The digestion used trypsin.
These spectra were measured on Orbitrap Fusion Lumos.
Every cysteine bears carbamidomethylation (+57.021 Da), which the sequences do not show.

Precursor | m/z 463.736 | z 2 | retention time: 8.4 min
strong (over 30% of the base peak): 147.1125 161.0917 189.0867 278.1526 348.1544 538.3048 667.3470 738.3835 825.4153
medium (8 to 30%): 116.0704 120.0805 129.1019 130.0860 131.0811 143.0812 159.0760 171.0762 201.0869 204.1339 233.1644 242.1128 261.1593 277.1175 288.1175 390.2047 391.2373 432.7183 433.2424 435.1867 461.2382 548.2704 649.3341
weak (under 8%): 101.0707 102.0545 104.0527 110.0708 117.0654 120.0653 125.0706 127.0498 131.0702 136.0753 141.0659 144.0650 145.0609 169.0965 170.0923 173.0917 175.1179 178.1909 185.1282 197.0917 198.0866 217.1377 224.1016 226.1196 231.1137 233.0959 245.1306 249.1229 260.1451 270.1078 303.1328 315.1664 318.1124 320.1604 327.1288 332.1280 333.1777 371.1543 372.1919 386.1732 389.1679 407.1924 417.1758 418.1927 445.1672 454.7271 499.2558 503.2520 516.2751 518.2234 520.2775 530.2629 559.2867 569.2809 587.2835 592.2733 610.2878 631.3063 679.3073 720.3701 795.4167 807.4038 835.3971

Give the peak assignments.
immonium E 102.0545; immonium M 104.0527; immonium F 120.0805; y1-H2O 129.1019; y1-NH3 130.0860; int SA-CO 131.0811; int SA-H2O 141.0659; y1 147.1125; int SA 159.0760; a2 161.0917; b2-H2O 171.0762; int AE-CO 173.0917; b2 189.0867; int AE 201.0869; int LM-CO 217.1377; int FL-CO 233.1644; b3-H2O 242.1128; int LM 245.1306; int EF-CO 249.1229; int FL 261.1593; int SAE-H2O 270.1078; int EF 277.1175; y2 278.1526; int SAE 288.1175; int AEF 348.1544; b4-H2O 371.1543; int EFL-H2O 372.1919; b4 389.1679; int EFL 390.2047; y3 391.2373; int SAEF 435.1867; prec-H2O²⁺ 454.7271; int AEFL 461.2382; b5-H2O 518.2234; y4 538.3048; b6-H2O 631.3063; y5-H2O 649.3341; y5 667.3470; y6-H2O 720.3701; y6 738.3835; y7-H2O 807.4038; y7 825.4153

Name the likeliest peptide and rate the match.
TSAEFLMK
Confidence in the match: high, 99%

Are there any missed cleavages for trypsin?
Missed sites: 0.

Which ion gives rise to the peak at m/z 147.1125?
Assignment for m/z 147.1125: y1, i.e. the last residue (K), charge 1+.

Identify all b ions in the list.
b2 and b4.